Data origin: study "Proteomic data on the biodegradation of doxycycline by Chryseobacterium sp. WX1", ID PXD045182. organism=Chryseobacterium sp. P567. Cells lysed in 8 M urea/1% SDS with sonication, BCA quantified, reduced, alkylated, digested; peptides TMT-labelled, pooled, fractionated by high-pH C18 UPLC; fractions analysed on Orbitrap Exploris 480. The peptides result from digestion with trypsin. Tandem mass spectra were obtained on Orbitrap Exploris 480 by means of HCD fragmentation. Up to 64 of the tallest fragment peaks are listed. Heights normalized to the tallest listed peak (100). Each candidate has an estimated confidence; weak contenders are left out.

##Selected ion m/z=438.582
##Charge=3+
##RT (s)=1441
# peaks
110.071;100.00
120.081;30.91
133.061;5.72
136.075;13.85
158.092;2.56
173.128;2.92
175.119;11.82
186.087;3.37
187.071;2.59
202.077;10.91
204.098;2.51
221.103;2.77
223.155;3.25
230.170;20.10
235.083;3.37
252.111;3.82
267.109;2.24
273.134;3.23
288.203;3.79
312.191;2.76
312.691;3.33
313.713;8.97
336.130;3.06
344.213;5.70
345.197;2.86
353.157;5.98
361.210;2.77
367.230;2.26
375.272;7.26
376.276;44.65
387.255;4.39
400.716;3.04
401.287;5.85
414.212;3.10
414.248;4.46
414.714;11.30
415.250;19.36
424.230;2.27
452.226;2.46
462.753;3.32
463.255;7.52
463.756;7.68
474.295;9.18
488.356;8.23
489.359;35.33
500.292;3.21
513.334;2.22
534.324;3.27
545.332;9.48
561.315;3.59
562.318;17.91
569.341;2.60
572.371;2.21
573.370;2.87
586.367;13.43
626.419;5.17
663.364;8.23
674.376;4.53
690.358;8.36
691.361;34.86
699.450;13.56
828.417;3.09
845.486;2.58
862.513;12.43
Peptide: VTNHYLGQLIR
Posterior probability: 0.99
PTMs: none; Monoisotopic mass: 1312.7252 Da; Share of listed intensity explained: 34%; Bond coverage: 7 of 10; Observed mass: 1312.724 Da; Stretches of unproven order: V1-N3, G7-Q8
Assigned peaks:
ion	m/z
immonium H	110.071
immonium Y	136.075
y1-NH3	158.092
a2	173.128
y1	175.119
y2	288.203
internal TNH	353.157
y3	401.287
internal HYL	414.212
a4	424.230
b4	452.226
y8^2	500.292
y5-NH3	569.341
y5	586.367
y6	699.450
y7-NH3	845.486
y7	862.513